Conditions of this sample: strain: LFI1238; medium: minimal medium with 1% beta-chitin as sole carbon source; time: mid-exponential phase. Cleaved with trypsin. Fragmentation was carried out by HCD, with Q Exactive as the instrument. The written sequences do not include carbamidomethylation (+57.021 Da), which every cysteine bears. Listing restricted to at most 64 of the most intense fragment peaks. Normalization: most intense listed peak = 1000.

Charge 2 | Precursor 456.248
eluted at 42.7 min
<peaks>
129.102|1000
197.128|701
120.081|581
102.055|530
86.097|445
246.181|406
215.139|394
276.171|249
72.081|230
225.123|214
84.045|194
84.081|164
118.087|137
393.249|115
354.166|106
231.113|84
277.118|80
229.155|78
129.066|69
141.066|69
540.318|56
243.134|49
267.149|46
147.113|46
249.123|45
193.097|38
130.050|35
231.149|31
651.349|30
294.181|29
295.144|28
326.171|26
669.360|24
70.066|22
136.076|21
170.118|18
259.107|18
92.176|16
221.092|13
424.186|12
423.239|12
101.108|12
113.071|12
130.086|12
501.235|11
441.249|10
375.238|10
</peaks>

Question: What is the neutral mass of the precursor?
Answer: 910.481 Da. Working: subtract the proton mass 1.00728 from the m/z, then multiply by 2.

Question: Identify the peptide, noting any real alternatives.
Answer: ELEFFKV 0.99

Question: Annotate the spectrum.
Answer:
y1	118.087
y2	246.181
y3	393.249
y4	540.318
y5	669.360
b2	243.134
y2-NH3	229.155
y3-H2O	375.238
y5-H2O	651.349
b2-H2O	225.123
b3-H2O	354.166
b4-H2O	501.235
a1	102.055
a2	215.139
internal-EF-CO	249.123
internal-EF-H2O	259.107
internal-FF-CO	267.149
internal-FK	276.171
internal-EF	277.118
internal-FF	295.144
internal-FFK	423.239
internal-EFF	424.186
imm(V)	72.081
imm(E-H2O)	84.045
imm(K-NH3)	84.081
imm(L/I)	86.097
imm(K)	101.108
imm(F)	120.081

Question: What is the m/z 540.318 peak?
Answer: The peak at m/z 540.318 is assigned to y4, which represents the last 4 residues (FFKV), charge 1+.